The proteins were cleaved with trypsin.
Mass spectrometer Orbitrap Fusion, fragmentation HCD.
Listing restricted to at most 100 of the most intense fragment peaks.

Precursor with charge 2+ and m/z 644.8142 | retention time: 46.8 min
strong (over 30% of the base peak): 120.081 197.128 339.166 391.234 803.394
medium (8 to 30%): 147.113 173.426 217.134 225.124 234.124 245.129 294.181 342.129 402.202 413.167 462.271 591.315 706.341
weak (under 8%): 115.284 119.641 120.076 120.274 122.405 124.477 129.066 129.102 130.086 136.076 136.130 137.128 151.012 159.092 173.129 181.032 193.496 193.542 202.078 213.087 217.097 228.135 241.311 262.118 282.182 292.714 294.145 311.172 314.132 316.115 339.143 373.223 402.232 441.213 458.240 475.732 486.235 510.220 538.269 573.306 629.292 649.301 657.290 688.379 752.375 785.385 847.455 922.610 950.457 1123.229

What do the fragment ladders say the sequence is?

The neutral mass calculated from the precursor m/z 644.8142 and charge 2+ is 1287.614 Da.

y ions read from the C-terminal end; the starting point is water plus a proton (19.018):
y1 147.113: +128.095 = K
y2 294.181: +147.068 = F
y3 391.234: +97.053 = P
y4 462.271: +71.037 = A
y5 591.315: +129.044 = E
y6 706.341: +115.026 = D
y7 803.394: +97.053 = P
y8 950.457: +147.063 = F
Step from the last y ion to MH+: 338.16 = residues left unassigned

b fragments, read from the N-terminus, starting with one proton (1.007):
b? 225.124: +224.117 = residues left unassigned
b? 339.166: +114.042 = N
b? 486.235: +147.069 = F

That gives {224.117}NFPDEAPFK; these steps do not settle the rest.

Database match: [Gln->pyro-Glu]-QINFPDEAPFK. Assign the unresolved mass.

[Gln->pyro-Glu]-QI weighs 224.116, for the gap of 224.117.
Its calculated mass is 1287.614 Da, and the precursor gives 1287.614.

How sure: 99%
Fragment annotation: 147.113 is y1, 294.181 is y2, 391.234 is y3, 462.271 is y4, 591.315 is y5, 706.341 is y6, 803.394 is y7, 402.202 is y7++, 950.457 is y8, 475.732 is y8++, 225.124 is b2, 339.166 is b3, 486.235 is b4, 129.102 is y1-H2O, 130.086 is y1-NH3, 373.223 is y3-H2O, 573.306 is y5-H2O, 785.385 is y7-H2O, 197.128 is a2, 311.172 is a3, 458.240 is a4, 213.087 is int. PD, 217.134 is int. FP-CO, 228.135 is int. IN, 234.124 is int. NF-CO, 245.129 is int. FP, 262.118 is int. NF, 316.115 is int. DEA, 342.129 is int. PDE, 413.167 is int. PDEA, 510.220 is int. PDEAP, 657.290 is int. PDEAPF, 120.081 is immonium F